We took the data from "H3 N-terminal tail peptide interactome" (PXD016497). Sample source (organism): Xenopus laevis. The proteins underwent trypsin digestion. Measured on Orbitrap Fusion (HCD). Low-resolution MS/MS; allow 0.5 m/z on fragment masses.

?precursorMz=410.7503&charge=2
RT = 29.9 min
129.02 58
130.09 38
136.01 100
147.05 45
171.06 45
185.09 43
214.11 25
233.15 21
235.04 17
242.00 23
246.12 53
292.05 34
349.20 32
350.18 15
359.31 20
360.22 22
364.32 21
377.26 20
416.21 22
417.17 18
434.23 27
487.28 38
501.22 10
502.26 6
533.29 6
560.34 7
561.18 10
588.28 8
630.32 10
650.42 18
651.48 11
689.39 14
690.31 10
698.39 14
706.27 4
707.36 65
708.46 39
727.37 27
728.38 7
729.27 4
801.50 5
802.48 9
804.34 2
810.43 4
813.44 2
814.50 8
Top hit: LGYAGIVK (0.99)
Modifications: none | Molecular formula: C39H65N9O10 | Mass error: +0.7 ppm | Matched intensity: 52% | Residues the ladder does not order: none
Explained peaks:
129.02 58 "y1-H2O"
130.09 38 "n/a"
136.01 100 "Y immonium"
147.05 45 "y1"
171.06 45 "b2"
185.09 43 "n/a"
214.11 25 "n/a"
233.15 21 "n/a"
235.04 17 "n/a"
242.00 23 "n/a"
246.12 53 "y2"
292.05 34 "n/a"
349.20 32 "n/a"
350.18 15 "n/a"
359.31 20 "y3"
360.22 22 "n/a"
364.32 21 "n/a"
377.26 20 "n/a"
416.21 22 "y4"
417.17 18 "n/a"
434.23 27 "a5"
487.28 38 "y5"
501.22 10 "n/a"
502.26 6 "n/a"
533.29 6 "n/a"
560.34 7 "n/a"
561.18 10 "n/a"
588.28 8 "n/a"
630.32 10 "n/a"
650.42 18 "y6"
651.48 11 "n/a"
689.39 14 "y7-H2O"
690.31 10 "n/a"
698.39 14 "n/a"
706.27 4 "n/a"
707.36 65 "y7"
708.46 39 "y7 13C"
727.37 27 "n/a"
728.38 7 "n/a"
729.27 4 "n/a"
801.50 5 "n/a"
802.48 9 "n/a"
804.34 2 "n/a"
810.43 4 "n/a"
813.44 2 "n/a"
814.50 8 "n/a"